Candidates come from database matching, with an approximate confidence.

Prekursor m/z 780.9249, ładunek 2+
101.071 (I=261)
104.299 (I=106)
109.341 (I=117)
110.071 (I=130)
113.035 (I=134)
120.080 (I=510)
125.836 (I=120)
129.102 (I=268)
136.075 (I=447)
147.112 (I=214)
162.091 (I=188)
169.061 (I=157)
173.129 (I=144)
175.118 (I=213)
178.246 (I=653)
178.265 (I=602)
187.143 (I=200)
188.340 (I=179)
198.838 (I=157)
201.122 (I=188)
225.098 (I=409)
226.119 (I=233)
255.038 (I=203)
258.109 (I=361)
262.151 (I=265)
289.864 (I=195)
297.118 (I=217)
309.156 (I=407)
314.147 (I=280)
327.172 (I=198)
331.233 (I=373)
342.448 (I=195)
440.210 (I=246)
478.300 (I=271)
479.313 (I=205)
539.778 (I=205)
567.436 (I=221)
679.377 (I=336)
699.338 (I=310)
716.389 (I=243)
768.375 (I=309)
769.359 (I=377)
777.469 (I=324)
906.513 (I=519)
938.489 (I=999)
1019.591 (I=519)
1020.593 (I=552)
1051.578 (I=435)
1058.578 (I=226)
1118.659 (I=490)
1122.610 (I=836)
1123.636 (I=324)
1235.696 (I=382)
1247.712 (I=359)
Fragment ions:
  147.11 y1+ +K
  331.23 y3+ +AL
  478.30 y4+ +F
  777.47 y6+ +WL
  906.51 y7+ +E
  1019.59 y8+ +L
  1118.66 y9+ +V
  1247.71 y10+ +E
  314.15 b3+ +ANQ
  129.10 y1-H2O+
  679.38 y11-H2O++
  169.06 b2-NH3+
  297.12 b3-NH3+
  101.07 immonium Q
  120.08 immonium F
  1020.59 y8+ 13C
Best hit: ANQEVLEWLFALK (near certain)
PTMs: none; Elemental formula: C74H113N17O20; Mass error: +0.3 ppm; Backbone bonds with an ion: 8 of 12; Residues whose order the peaks leave open: A1-Q3, W8-L9, A11-L12

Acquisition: Sample conditions: organism: Saccharomyces cerevisiae. Digestion was done with trypsin. Ions fragmented via HCD.